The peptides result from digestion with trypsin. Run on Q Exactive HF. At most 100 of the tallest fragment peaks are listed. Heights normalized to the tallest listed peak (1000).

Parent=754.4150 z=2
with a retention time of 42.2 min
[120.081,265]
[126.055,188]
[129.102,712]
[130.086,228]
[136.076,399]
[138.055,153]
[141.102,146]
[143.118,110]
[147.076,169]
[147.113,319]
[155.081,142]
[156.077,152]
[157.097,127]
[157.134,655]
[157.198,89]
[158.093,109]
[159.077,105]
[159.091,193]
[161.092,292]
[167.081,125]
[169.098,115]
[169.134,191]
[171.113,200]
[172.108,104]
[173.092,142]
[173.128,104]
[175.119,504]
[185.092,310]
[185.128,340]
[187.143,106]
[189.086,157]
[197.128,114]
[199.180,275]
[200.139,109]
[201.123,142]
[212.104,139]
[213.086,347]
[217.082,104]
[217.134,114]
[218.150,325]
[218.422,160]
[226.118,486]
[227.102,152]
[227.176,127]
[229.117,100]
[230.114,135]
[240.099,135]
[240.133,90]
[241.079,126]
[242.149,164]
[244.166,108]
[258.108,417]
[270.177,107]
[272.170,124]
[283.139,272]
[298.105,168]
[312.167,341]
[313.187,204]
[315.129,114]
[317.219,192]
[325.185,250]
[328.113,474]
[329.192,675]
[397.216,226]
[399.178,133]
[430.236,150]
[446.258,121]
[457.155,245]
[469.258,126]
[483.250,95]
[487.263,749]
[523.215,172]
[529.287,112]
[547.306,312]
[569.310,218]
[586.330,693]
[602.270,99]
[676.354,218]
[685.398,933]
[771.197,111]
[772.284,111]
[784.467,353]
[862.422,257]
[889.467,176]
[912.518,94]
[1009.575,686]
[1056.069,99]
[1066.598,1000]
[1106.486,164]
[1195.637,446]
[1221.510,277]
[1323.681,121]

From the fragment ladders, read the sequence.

At charge 2+, a precursor m/z of 754.4150 gives a neutral mass of 1506.815 Da.

From the C-terminus, the y series, with water plus one proton (19.018) as its origin:
y1 175.119: +156.101 = R
y3 329.192: +154.073 = a gap, perhaps G + P
y4 430.236: +101.044 = T
y5 487.263: +57.027 = G
y6 586.330: +99.067 = V
y7 685.398: +99.068 = V
y8 784.467: +99.069 = V
y9 912.518: +128.051 = Q
y10 1009.575: +97.057 = P
y11 1066.598: +57.023 = G
y12 1195.637: +129.039 = E
What is left from the last y ion to MH+: 312.19 = tentatively R + R

b series (read from the N-terminus; start 1.007, a proton):
b2 185.128: +184.121 = a gap, perhaps A + L/I
b3 313.187: +128.059 = Q

What the steps support is <184.121>QEGPQVVVGT<154.073>R; they leave the rest open.

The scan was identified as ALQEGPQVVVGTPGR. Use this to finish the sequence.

184.121 = AL (calculated 184.121)
154.073 = PG (calculated 154.074)
The peptide's calculated mass is 1506.815 Da.

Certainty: 99%
Annotated peaks: a2 (157.13), y1-17 (158.09), y1 (175.12), b2 (185.13), internal-GPQ (283.14), y3-17 (312.17), b3 (313.19), internal-QEG (315.13), internal-PQV (325.19), y3 (329.19), y4 (430.24), y5 (487.26), y6 (586.33), y7 (685.40), y8 (784.47), y9 (912.52), y10 (1009.58), y11 (1066.60), y12 (1195.64)